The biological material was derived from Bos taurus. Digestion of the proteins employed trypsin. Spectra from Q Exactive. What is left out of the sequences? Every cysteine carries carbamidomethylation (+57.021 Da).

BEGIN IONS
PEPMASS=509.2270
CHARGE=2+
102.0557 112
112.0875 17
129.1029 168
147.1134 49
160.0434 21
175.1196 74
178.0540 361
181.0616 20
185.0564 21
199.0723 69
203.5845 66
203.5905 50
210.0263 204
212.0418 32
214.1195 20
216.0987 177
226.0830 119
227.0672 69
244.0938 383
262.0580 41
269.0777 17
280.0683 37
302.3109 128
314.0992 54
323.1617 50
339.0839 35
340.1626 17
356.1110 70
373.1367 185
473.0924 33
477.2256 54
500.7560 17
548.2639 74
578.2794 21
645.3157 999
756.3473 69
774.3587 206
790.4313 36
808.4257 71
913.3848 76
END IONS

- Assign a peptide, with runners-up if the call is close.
  GGEEPAGGGMR (very high, 99%)

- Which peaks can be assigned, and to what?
  102.0557  imm(E)
112.0875  imm(R-NH3)
175.1196  y(1)
216.0987  a(3)
226.0830  b(3)-H2O
244.0938  b(3)
323.1617  y(7)^2
340.1626  internal PAGGG
373.1367  b(4)
477.2256  y(5)
548.2639  y(6)
645.3157  y(7)
756.3473  y(8)-H2O
774.3587  y(8)

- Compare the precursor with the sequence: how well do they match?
  That is an error of +4.8 ppm, since the calculated m/z is 509.2245.

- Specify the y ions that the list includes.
  y1, y5, y6, y7 and y8.

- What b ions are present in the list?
  b3 and b4.